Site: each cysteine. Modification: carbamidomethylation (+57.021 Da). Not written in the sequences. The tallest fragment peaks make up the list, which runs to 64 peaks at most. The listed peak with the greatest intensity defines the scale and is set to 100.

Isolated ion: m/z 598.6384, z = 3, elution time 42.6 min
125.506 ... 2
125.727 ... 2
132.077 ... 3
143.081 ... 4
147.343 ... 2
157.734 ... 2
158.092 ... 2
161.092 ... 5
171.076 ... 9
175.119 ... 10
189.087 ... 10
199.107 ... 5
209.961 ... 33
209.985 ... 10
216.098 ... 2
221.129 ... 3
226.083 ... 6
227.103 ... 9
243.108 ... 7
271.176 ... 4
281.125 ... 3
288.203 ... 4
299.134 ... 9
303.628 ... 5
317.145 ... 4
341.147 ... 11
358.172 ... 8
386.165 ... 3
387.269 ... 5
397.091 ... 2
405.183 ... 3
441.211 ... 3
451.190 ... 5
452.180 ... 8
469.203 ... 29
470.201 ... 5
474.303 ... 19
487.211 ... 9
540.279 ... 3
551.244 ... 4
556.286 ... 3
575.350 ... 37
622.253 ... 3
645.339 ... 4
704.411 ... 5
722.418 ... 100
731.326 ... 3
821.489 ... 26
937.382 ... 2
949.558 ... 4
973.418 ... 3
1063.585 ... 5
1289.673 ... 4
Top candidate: STQSTPENQVFTSVLR
Conf.: 99%
Next best: nothing close
Monoisotopic mass: 1792.8955 Da | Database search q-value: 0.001 | From protein: Lysosomal alpha-mannosidase (manA, P34098) | Location: 218-233 | Precursor neutral mass: 1792.893 Da
Identified fragments:
158.092  y1-NH3+
161.092  a2+
171.076  b2-H2O+
175.119  y1+
189.087  b2+
199.107  internal TP
216.098  internal QS
227.103  internal PE
243.108  internal NQ
271.176  y2-NH3+
288.203  y2+
299.134  b3-H2O+
317.145  b3+
341.147  internal PEN
386.165  b4-H2O+
387.269  y3+
469.203  internal PENQ
474.303  y4+
487.211  b5-H2O+
575.350  y5+
645.339  y11++
704.411  y6-H2O+
722.418  y6+
731.326  b7+
821.489  y7+
949.558  y8+
973.418  b9+
1063.585  y9+
1289.673  y11+

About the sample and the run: Sample origin: Dictyostelium discoideum. Sample conditions: material: culture supernatant (secretome); treatment: starvation; time: 6 h; medium: phosphate buffer-sorbitol with 100 µM CaCl2. Protein digestion was performed with trypsin. Instrument used: Q Exactive.